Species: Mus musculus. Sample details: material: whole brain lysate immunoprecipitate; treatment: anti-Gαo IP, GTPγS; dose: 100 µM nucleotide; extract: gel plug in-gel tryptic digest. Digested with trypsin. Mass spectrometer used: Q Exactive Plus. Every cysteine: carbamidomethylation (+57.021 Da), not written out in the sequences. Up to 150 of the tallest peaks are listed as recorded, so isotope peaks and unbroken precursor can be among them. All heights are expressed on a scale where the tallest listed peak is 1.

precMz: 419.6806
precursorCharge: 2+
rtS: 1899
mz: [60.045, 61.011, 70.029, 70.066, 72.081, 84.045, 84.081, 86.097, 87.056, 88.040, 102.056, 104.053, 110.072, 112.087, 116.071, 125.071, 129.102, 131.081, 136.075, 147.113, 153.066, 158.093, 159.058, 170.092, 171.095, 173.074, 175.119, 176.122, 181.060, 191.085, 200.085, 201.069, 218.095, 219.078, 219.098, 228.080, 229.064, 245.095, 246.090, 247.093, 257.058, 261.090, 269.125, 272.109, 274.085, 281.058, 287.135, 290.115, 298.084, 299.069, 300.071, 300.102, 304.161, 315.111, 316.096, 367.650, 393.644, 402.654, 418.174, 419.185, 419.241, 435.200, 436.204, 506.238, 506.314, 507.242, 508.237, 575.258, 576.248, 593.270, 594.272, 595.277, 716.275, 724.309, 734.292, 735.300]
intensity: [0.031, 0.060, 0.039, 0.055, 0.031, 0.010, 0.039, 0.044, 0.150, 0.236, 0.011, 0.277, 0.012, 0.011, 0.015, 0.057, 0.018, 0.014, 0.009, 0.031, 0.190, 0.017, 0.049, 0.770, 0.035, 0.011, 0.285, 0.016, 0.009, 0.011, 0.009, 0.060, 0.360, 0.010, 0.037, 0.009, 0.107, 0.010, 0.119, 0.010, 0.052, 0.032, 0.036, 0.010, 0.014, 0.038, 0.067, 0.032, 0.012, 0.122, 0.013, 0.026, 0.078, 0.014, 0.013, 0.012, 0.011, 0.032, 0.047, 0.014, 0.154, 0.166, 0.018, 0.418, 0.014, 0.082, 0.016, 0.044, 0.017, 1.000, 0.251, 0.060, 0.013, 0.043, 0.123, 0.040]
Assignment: NMSAMER
How sure: confident, 99%
Modified residues: none; Elemental formula: C31H55N11O12S2; Mass error: -0.8 ppm; Bond coverage: 6 of 6; Taxon: Mus musculus; Observed mass: 837.347 Da; Order taken from the database: none
Peaks accounted for: 593.27 is y5, 506.24 is y4, 218.10 is a2, 175.12 is y1, 104.05 is imm M, 594.27 is y5 isotope, 435.20 is y3, 87.06 is a1, 246.09 is b2, 229.06 is b2-NH3, 507.24 is y4 isotope, 304.16 is y2, 287.14 is y2-NH3, 201.07 is internal MS-H2O, 595.28 is y5 2nd isotope, 575.26 is y5-H2O, 724.31 is y6, 219.10 is a2 isotope, 290.12 is internal MSA, 261.09 is internal ME, 60.05 is imm S, 436.20 is y3 isotope, 576.25 is y5-NH3, 158.09 is y1-NH3, 176.12 is y1 isotope, 315.11 is b3-H2O, 316.10 is b3-NH3, 191.09 is internal MS-CO, 112.09 is imm R-NH3, 102.06 is imm E, 84.05 is imm E-H2O, 247.09 is b2 isotope, 219.08 is internal MS, 228.08 is b2-H2O